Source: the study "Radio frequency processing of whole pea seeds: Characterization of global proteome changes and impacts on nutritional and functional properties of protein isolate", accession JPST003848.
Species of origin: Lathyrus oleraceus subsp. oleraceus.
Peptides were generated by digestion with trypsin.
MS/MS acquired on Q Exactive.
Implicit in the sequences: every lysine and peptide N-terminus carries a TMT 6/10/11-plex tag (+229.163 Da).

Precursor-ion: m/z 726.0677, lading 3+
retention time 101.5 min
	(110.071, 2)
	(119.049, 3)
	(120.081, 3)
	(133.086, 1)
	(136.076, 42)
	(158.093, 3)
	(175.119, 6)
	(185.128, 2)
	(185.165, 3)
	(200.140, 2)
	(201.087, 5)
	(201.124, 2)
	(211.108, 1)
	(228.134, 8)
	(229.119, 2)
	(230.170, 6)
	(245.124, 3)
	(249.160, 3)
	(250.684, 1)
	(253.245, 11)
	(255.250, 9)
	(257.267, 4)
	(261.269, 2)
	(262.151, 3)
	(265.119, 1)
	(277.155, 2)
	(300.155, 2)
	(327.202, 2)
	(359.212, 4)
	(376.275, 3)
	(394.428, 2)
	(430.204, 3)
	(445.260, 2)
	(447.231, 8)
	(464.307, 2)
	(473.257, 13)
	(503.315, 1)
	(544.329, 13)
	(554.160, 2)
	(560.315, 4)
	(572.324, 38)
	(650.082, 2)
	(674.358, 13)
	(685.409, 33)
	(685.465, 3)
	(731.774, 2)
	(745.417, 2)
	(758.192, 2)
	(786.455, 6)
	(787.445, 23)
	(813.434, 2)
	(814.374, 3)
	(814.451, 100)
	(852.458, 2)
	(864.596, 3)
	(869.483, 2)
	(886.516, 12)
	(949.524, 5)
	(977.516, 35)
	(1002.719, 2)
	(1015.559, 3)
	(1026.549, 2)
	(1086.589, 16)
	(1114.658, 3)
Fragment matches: 175.119 (y1 +R) | 262.151 (y2 +S) | 447.231 (y4 +NA) | 560.315 (y5 +L) | 674.358 (y6 +N) | 787.445 (y7 +I) | 886.516 (y8 +V) | 1015.559 (y9 +E) | 1086.589 (y10 +A) | 359.212 (b1 +E) | 473.257 (b2 +N) | 572.324 (b3 +V) | 685.409 (b4 +L) | 814.451 (b5 +E) | 977.516 (b6 +Y) | 158.093 (y1-NH3) | 245.124 (y2-NH3) | 430.204 (y4-NH3) | 869.483 (y8-NH3) | 445.260 (a2) | 544.329 (a3) | 786.455 (a5) | 949.524 (a6) | 185.128 (int. LA) | 200.140 (int. IN-CO) | 201.087 (int. AE) | 201.124 (int. EV-CO) | 211.108 (int. EV-H2O) | 228.134 (int. IN) | 229.119 (int. EV) | 249.160 (int. YL-CO) | 277.155 (int. YL) | 300.155 (int. AEV) | 327.202 (int. NVL) | 136.076 (immonium Y) | 230.170 (intact tag)
Candidate: ENVLEYLAEVINLNASR (99%)
PTMs: only the fixed ones
Chemical formula: C93[13C]4H159N24[15N]O31
Theoretical neutral mass: 2175.1738 Da
Precursor error: +3.4 ppm
Taxon: Pisum sativum
Order not shown by the fragments: N14-A15